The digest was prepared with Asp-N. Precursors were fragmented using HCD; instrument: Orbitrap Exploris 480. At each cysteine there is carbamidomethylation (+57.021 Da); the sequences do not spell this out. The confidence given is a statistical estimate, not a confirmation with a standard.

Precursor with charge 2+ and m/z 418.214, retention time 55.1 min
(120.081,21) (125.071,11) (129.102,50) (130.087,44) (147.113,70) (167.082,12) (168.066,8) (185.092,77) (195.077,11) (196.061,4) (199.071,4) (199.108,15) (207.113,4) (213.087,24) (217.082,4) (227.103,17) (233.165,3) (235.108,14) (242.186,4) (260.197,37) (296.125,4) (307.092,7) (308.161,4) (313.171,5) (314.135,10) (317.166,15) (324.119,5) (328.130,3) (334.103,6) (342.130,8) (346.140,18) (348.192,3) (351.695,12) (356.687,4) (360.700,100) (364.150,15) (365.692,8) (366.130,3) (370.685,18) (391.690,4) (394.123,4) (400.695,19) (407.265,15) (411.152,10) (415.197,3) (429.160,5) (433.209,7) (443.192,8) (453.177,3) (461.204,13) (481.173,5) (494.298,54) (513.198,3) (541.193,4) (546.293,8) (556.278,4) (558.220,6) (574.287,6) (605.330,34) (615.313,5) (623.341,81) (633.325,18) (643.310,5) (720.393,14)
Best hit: DPESFLK
Conf.: secure, 99%
Mods: none; Chemical formula: C38H58N8O13; Calculated monoisotopic mass: 834.4123 Da; Cleavages seen: 6 of 6; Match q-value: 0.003; Order taken from the database: none
What each peak is: y1 (147.113) | y2 (260.197) | y3 (407.265) | y4 (494.298) | y5 (623.341) | y6 (720.393) | y6^2+ (360.700) | b2 (213.087) | b3 (342.130) | b4 (429.160) | y1-H2O (129.102) | y1-NH3 (130.087) | y2-H2O (242.186) | y5-H2O (605.330) | y6-H2O^2+ (351.695) | b2-H2O (195.077) | b3-H2O (324.119) | b4-H2O (411.152) | b5-H2O (558.220) | a2 (185.092) | a3 (314.135) | internal ES-H2O (199.071) | internal PE-CO (199.108) | internal SF-CO (207.113) | internal ES (217.082) | internal PE (227.103) | internal SF (235.108) | internal ESF-H2O (346.140) | internal SFL (348.192) | internal ESF (364.150) | internal PESF (461.204) | internal PESFL (574.287) | F immonium (120.081)